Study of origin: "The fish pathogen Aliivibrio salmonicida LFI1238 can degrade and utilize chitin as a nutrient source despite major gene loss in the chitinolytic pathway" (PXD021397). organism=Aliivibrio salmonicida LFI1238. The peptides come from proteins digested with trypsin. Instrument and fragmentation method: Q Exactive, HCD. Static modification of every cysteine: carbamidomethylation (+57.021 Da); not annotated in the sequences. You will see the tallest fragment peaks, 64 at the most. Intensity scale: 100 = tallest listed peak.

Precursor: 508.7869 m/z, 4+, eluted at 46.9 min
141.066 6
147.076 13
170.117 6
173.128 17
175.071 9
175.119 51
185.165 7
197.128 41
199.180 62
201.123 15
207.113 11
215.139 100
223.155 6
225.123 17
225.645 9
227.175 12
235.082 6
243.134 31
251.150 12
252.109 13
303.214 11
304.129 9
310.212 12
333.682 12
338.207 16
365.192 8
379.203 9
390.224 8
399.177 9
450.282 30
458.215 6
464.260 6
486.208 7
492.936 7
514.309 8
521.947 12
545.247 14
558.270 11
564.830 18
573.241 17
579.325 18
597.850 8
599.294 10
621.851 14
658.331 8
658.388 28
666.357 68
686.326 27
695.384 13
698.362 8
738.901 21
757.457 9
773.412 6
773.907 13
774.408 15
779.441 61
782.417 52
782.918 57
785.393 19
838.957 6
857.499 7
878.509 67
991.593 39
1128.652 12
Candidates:
  ELIISSFNHLVLSEFKR (confidence 99%)
Chemical formula: C94H150N24O26; Theoretical neutral mass: 2031.1153 Da; Error: +1.6 ppm; Backbone bonds with an ion: 15 of 16; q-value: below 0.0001; From protein: Glycerophosphoryl diester phosphodiesterase (VSAL_II0337, B6EQW1); Observed mass: 2031.118 Da
Marked peaks: 147.076 is SS-CO internal; 173.128 is IS-CO internal; 175.071 is SS internal; 175.119 is y1; 199.180 is LI-CO internal; 201.123 is IS internal; 215.139 is a2; 223.155 is HL-CO internal; 225.123 is b2-H2O; 225.645 is y3++; 227.175 is LI internal; 243.134 is b2; 251.150 is HL internal; 252.109 is NH internal; 303.214 is y2; 333.682 is y5++; 338.207 is b3-H2O; 365.192 is NHL internal; 390.224 is y6++; 399.177 is FNH internal; 450.282 is y3; 464.260 is NHLV internal; 486.208 is SFNH internal; 492.936 is y12+++; 521.947 is y13+++; 564.830 is y9++; 579.325 is y4; 621.851 is y10++; 666.357 is y5; 695.384 is y11++; 738.901 is y12++; 773.412 is y13-H2O++; 773.907 is y13-NH3++; 774.408 is y13-NH3++ isotope; 779.441 is y6; 782.417 is y13++; 782.918 is b14-H2O++; 838.957 is y14++; 878.509 is y7; 991.593 is y8; 1128.652 is y9